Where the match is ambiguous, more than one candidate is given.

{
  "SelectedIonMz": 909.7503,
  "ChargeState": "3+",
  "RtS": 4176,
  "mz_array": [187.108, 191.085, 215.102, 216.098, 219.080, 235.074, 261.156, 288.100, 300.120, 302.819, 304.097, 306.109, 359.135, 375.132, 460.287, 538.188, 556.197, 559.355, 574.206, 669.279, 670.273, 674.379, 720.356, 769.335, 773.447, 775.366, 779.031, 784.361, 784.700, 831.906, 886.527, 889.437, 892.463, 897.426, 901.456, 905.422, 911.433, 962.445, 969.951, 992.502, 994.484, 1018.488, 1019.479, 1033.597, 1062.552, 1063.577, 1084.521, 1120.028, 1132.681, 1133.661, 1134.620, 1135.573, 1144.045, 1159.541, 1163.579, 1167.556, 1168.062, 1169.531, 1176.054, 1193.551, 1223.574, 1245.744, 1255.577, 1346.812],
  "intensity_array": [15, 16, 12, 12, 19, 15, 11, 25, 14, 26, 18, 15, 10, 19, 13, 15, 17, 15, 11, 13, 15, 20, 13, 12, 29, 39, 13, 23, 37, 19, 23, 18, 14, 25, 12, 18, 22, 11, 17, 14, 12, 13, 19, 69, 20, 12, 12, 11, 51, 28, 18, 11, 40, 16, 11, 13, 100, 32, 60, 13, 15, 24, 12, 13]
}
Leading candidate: SMSAPSDLEM[Oxidation]IGNEDLEFTRANQR
Probability: 0.85
Chemical formula: C111H179N33O43S2; Theoretical neutral mass: 2726.2276 Da; Mass error: +0.5 ppm; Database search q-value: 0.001; Protein: HECT domain E3 ubiquitin protein ligase 4 (Hectd4, E9Q2E4); Location: 1528-1551; Organism: Mus musculus; Neutral mass: 2726.229 Da; Order taken from the database: S1-M2, P5-L8, G12-D15, L16-E17, F18-R24
Assigned peaks: 1176.054: y20^2, 1144.045: y20-64^2, 775.366: y13^2, 288.100: b3-18, 831.906: y14^2, 219.080: b2, 1134.620: y9, 905.422: y15^2, 969.951: y16^2, 191.085: a2, 306.109: b3, 892.463: y7, 1167.556: y20-17^2, 359.135: b4-18

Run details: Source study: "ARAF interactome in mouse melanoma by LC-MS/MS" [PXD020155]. The biological material was derived from Mus musculus. Sample conditions: strain: NRAS-mutated mouse melanoma cells; material: cultured melanoma cells; medium: HAM F-12 with 10% fetal bovine serum; extract: anti-ARAF immunoprecipitation, on-bead tryptic digest. Protease for the digest: trypsin. Tandem mass spectra were obtained on Q Exactive HF-X by means of HCD fragmentation.